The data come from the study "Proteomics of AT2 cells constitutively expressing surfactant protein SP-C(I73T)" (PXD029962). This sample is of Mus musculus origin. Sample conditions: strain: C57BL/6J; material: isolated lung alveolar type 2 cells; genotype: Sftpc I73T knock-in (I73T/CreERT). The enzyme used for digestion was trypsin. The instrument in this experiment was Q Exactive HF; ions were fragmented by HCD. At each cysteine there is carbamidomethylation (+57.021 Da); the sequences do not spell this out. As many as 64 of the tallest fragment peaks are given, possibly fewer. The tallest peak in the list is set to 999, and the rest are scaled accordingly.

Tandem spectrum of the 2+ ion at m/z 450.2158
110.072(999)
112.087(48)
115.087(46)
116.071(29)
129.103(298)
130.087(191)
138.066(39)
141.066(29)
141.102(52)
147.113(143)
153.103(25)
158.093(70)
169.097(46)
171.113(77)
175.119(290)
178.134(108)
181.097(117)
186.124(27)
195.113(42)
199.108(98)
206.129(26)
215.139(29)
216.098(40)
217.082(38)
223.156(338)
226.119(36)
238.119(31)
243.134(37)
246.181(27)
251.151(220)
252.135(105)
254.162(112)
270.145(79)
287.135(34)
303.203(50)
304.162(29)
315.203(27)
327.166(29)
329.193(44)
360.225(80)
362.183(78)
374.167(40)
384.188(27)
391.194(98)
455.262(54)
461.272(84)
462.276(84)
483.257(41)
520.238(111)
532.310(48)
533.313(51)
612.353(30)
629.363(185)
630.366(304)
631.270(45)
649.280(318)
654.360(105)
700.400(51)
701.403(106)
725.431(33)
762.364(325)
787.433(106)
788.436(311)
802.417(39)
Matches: {"HLEESER": "99%"}
PTMs: none
Chemical formula: C36H58N12O15
Monoisotopic mass: 898.4145 Da
Share of listed intensity explained: 46%
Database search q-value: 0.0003
Precursor neutral mass: 898.417 Da
Fragment ions:
110.072(999) = imm(H)
112.087(48) = imm(R-17)
115.087(46) = unknown
116.071(29) = unknown
129.103(298) = unknown
130.087(191) = unknown
138.066(39) = unknown
141.066(29) = unknown
141.102(52) = unknown
147.113(143) = unknown
153.103(25) = unknown
158.093(70) = y1-17
169.097(46) = unknown
171.113(77) = unknown
175.119(290) = y1
178.134(108) = unknown
181.097(117) = unknown
186.124(27) = unknown
195.113(42) = unknown
199.108(98) = unknown
206.129(26) = unknown
215.139(29) = int(LE-28)
216.098(40) = unknown
217.082(38) = int(ES)
223.156(338) = a2
226.119(36) = unknown
238.119(31) = unknown
243.134(37) = int(LE)
246.181(27) = unknown
251.151(220) = b2
252.135(105) = unknown
254.162(112) = unknown
270.145(79) = unknown
287.135(34) = y2-17
303.203(50) = unknown
304.162(29) = y2
315.203(27) = unknown
327.166(29) = unknown
329.193(44) = unknown
360.225(80) = unknown
362.183(78) = b3-18
374.167(40) = y3-17
384.188(27) = unknown
391.194(98) = y3
455.262(54) = unknown
461.272(84) = unknown
462.276(84) = unknown
483.257(41) = unknown
520.238(111) = y4
532.310(48) = unknown
533.313(51) = unknown
612.353(30) = unknown
629.363(185) = unknown
630.366(304) = unknown
631.270(45) = y5-18
649.280(318) = y5
654.360(105) = unknown
700.400(51) = unknown
701.403(106) = unknown
725.431(33) = unknown
762.364(325) = y6
787.433(106) = unknown
788.436(311) = unknown
802.417(39) = unknown